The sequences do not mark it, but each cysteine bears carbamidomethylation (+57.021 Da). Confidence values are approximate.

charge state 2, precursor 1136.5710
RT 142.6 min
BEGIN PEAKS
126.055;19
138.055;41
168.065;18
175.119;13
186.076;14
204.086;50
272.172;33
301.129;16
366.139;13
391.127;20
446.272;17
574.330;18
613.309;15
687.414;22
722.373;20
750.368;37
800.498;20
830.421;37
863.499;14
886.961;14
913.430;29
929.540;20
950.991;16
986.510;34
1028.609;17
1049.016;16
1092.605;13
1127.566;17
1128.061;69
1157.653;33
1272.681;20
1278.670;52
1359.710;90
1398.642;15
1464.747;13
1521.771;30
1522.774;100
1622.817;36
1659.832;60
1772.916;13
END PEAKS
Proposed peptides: {"WNAGALHYSDEVEIIQGLTR": 0.99}
PTMs: none
Precursor error: -0.4 ppm
Bonds covered: 15 of 19
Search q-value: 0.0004
Protein: Collagen alpha-1(VI) chain (COL6A1, P12109)
Residues: 86-105
Precursor neutral mass: 2271.127 Da
Termini: one end was not made by the enzyme
Ion assignments:
  175.119 y1
  301.129 b2
  446.272 y4
  574.330 y5
  613.309 b6
  687.414 y6
  722.373 a7
  750.368 b7
  800.498 y7
  830.421 y14++
  886.961 y15++
  913.430 b8
  929.540 y8
  950.991 y17++
  986.510 y18++
  1028.609 y9
  1127.566 precursor-H2O++
  1128.061 precursor-NH3++
  1157.653 y10
  1272.681 y11
  1359.710 y12
  1522.774 y13
  1659.832 y14
  1772.916 y15

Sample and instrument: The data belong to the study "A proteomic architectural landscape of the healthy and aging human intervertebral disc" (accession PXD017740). Sample origin: Homo sapiens. The sample: material: intervertebral disc; extract: 4M guanidine hydrochloride extract, tryptic peptides; fraction: high pH reversed-phase fraction 2. Proteins were digested with trypsin. Peptides were fragmented with HCD and the spectra were recorded on Orbitrap Fusion Lumos.